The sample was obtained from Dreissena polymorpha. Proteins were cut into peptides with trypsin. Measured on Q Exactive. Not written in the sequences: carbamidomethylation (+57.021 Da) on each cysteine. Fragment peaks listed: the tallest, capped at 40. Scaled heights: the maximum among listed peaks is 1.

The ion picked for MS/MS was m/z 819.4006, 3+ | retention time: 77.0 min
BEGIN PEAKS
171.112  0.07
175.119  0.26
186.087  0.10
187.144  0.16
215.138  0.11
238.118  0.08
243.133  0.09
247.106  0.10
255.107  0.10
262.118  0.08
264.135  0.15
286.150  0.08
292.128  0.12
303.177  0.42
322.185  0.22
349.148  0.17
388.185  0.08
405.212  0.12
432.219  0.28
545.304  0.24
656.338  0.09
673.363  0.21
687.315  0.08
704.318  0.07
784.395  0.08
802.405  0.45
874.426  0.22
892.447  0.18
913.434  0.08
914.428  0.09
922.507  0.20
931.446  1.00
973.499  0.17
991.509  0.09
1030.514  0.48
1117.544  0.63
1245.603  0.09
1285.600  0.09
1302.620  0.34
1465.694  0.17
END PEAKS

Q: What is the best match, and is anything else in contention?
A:
* QYIETSLGVYGQSVEEQLEQR 0.99

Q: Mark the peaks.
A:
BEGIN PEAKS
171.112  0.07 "internal-LG"
175.119  0.26 "y_1"
186.087  0.10 "internal-GQ"
187.144  0.16 "n/a"
215.138  0.11 "internal-IE-CO"
238.118  0.08 "n/a"
243.133  0.09 "internal-IE"
247.106  0.10 "n/a"
255.107  0.10 "n/a"
262.118  0.08 "n/a"
264.135  0.15 "a_2"
286.150  0.08 "y_2-NH3"
292.128  0.12 "b_2"
303.177  0.42 "y_2"
322.185  0.22 "n/a"
349.148  0.17 "internal-YGQ"
388.185  0.08 "b_3-NH3"
405.212  0.12 "b_3"
432.219  0.28 "y_3"
545.304  0.24 "y_4"
656.338  0.09 "y_5-NH3"
673.363  0.21 "y_5"
687.315  0.08 "n/a"
704.318  0.07 "b_6-H2O"
784.395  0.08 "y_6-H2O"
802.405  0.45 "y_6"
874.426  0.22 "b_8-H2O"
892.447  0.18 "b_8"
913.434  0.08 "y_7-H2O"
914.428  0.09 "y_7-NH3"
922.507  0.20 "n/a"
931.446  1.00 "y_7"
973.499  0.17 "b_9-H2O"
991.509  0.09 "b_9"
1030.514  0.48 "y_8"
1117.544  0.63 "y_9"
1245.603  0.09 "y_10"
1285.600  0.09 "y_11-NH3"
1302.620  0.34 "y_11"
1465.694  0.17 "y_12"
END PEAKS

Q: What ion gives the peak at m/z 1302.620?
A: Assignment for m/z 1302.620: y_11, i.e. the last 11 residues (GQSVEEQLEQR), charge 1+.

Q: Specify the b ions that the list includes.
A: b2, b3, b8 and b9.

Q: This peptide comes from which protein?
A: Major facilitator superfamily (MFS) profile domain-containing protein (DPMN_078907, A0A9D3YTF6), residues 361 to 381 (not unique: other genes encoding it, 1).